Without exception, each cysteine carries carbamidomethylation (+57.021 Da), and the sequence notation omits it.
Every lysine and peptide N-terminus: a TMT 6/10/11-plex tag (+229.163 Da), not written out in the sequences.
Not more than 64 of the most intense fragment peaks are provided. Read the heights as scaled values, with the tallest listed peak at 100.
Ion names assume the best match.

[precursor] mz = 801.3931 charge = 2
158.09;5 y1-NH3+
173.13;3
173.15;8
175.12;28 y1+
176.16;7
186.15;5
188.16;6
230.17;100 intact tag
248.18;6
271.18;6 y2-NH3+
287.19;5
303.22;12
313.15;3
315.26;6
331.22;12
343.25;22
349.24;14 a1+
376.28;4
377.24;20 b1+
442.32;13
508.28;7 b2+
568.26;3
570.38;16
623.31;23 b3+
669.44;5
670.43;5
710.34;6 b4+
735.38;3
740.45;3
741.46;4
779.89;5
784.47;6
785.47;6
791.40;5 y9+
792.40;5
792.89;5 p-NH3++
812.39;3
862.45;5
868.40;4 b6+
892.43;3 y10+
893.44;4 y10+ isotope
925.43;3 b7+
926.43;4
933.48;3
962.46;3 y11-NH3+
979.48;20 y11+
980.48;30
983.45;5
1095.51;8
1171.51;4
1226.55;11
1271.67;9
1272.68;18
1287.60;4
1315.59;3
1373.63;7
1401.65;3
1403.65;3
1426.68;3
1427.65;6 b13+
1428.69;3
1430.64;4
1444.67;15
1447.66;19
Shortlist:
1. FMDSTGGGTSGSLR [0.99]
PTMs: only the fixed ones
Elemental formula: C63[13C]4H109N18[15N]O24S
Intensity explained: 43%
Backbone bonds with an ion: 8 of 13
Organism: Mus musculus
Neutral mass: 1600.772 Da

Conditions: Species in the dataset: Homo sapiens and Mus musculus. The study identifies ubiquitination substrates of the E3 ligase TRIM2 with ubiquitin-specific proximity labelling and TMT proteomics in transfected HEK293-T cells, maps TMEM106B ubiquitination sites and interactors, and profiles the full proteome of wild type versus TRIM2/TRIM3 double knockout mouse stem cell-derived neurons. Experimental condition: method: TMT isobaric labelling, high pH reversed-phase fractionation, nanoLC-MS/MS DDA; fraction: fraction 11. The enzyme used for digestion was trypsin. Fragmentation mode: HCD.